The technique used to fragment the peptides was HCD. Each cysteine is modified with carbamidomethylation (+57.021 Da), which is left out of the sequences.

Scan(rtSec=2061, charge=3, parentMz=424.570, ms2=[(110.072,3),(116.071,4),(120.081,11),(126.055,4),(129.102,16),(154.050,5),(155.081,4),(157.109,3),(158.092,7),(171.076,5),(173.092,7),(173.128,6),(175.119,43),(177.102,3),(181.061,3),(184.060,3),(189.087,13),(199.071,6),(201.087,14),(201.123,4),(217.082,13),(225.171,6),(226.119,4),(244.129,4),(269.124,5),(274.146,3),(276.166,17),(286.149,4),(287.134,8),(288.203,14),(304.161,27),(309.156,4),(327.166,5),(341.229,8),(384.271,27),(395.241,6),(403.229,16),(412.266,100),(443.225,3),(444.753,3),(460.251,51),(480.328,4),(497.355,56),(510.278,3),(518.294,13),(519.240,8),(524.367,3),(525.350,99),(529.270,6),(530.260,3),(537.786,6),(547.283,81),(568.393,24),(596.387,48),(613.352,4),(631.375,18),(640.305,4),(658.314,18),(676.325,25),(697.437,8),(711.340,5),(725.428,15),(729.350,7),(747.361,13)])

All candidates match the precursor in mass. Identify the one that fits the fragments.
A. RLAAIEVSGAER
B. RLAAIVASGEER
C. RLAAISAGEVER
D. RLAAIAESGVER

Option D: RLAAIAESGVER. How many b and y ions does each candidate match? 6 for A, 6 for B, 7 for C and 13 for D.

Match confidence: 90%
Explained peaks:
y1-H2O: 157.109
y1-NH3: 158.092
AE-CO internal: 173.092
y1: 175.119
ES-CO internal: 189.087
ES-H2O internal: 199.071
AE internal: 201.087
ES internal: 217.082
SGV-H2O internal: 226.119
SGV internal: 244.129
y5++: 274.146
y2-H2O: 286.149
y2-NH3: 287.134
y2: 304.161
b3: 341.229
a4: 384.271
b4-NH3: 395.241
y3: 403.229
b4: 412.266
y4-NH3: 443.225
y4: 460.251
a5: 497.355
b5: 525.350
y5-H2O: 529.270
y5-NH3: 530.260
y5: 547.283
a6: 568.393
b6: 596.387
y6-H2O: 658.314
y6: 676.325
a7: 697.437
b7: 725.428
y7-H2O: 729.350
y7: 747.361